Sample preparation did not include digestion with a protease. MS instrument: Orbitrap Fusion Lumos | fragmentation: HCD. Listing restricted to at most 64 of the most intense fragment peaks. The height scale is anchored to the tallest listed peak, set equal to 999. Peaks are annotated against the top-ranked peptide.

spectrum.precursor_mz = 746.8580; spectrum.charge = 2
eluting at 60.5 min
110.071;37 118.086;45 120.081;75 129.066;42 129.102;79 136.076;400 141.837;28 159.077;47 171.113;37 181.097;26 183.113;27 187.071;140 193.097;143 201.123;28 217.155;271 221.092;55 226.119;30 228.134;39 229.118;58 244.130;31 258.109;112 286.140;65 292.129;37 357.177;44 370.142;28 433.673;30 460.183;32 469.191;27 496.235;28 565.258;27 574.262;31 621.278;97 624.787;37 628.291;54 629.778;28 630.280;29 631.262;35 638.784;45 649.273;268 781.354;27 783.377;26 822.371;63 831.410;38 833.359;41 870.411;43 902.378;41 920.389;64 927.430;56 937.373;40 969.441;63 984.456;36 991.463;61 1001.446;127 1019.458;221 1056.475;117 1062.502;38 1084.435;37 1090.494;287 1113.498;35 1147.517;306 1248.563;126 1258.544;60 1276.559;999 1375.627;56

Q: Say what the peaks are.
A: 118.09 -> y1 +V, 217.16 -> y2 +V, 221.09 -> b2 +GY, 649.27 -> b6, 833.36 -> b8 +PS, 920.39 -> b9 +S, 1019.46 -> b10 +V, 1090.49 -> b11 +A, 1147.52 -> b12 +G, 574.26 -> b12^2, 1276.56 -> b13 +E, 638.78 -> b13^2, 1375.63 -> b14 +V, 631.26 -> b6-H2O, 902.38 -> b9-H2O, 1001.45 -> b10-H2O, 565.26 -> b12-H2O^2, 1258.54 -> b13-H2O, 629.78 -> b13-H2O^2, 193.10 -> a2, 621.28 -> a6, 991.46 -> a10, 1062.50 -> a11, 1248.56 -> a13, 129.07 -> int. AG, 159.08 -> int. GE-CO, 171.11 -> int. VA, 187.07 -> int. GE, 201.12 -> int. EV-CO, 228.13 -> int. VAG, 229.12 -> int. EV, 258.11 -> int. AGE, 286.14 -> int. GEV, 292.13 -> int. SFG, 357.18 -> int. VAGE, 110.07 -> Imm-H, 120.08 -> Imm-F, 136.08 -> Imm-Y, 630.28 -> b13-H2O^2 isotope

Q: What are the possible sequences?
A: GYSFGHPSSVAGEVV
Confidence: almost certain, 99%

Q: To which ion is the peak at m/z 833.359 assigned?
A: The peak at m/z 833.359 comes from b8, that is, the first 8 residues (GYSFGHPS), charge 1+.

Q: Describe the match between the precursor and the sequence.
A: Computed m/z 746.8570, giving +1.4 ppm error.

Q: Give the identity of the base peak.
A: Identity of m/z 1276.559: b13 - the first 13 residues (GYSFGHPSSVAGE), charge 1+.